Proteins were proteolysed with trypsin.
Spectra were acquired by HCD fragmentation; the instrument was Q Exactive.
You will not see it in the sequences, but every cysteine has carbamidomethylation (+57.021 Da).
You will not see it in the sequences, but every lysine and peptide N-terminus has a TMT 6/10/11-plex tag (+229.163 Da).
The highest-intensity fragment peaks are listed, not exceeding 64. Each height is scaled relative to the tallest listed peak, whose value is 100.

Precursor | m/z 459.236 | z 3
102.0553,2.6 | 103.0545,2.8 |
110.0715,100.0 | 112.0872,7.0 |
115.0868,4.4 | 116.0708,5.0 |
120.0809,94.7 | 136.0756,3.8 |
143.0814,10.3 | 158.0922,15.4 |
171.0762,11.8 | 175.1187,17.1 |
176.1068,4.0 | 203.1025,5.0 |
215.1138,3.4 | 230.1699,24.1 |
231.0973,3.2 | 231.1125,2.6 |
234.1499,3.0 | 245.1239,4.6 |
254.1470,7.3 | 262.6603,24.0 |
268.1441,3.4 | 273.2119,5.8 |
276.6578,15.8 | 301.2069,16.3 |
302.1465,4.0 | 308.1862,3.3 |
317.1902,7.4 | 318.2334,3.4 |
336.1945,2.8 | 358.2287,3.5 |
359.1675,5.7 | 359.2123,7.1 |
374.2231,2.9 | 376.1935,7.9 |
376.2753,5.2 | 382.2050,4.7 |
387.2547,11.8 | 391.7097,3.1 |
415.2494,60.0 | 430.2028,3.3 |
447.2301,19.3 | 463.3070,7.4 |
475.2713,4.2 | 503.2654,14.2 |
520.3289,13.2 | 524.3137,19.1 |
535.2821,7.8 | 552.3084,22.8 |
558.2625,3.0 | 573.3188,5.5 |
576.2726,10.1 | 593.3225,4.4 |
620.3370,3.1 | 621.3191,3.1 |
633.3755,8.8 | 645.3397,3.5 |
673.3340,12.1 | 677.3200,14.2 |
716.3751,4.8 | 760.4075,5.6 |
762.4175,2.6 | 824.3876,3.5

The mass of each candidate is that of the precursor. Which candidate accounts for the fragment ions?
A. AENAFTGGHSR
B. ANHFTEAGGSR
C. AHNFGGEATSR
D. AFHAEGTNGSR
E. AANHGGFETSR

Chosen: B (ANHFTEAGGSR).

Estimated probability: 0.99
Matched peaks: 175.1187 y1 | 376.1935 y4 | 447.2301 y5 | 576.2726 y6 | 677.3200 y7 | 824.3876 y8 | 301.2069 b1 | 415.2494 b2 | 552.3084 b3 | 276.6578 b3^2+ | 158.0922 y1-NH3 | 245.1239 y2-NH3 | 302.1465 y3-NH3 | 359.1675 y4-NH3 | 430.2028 y5-NH3 | 215.1138 y5-H2O^2+ | 558.2625 y6-H2O | 535.2821 b3-NH3 | 268.1441 b3-NH3^2+ | 391.7097 b5-H2O^2+ | 273.2119 a1 | 387.2547 a2 | 524.3137 a3 | 203.1025 int(TE-CO) | 231.0973 int(TE) | 102.0553 imm(E) | 110.0715 imm(H) | 112.0872 imm(R-NH3) | 120.0809 imm(F) | 230.1699 whole tag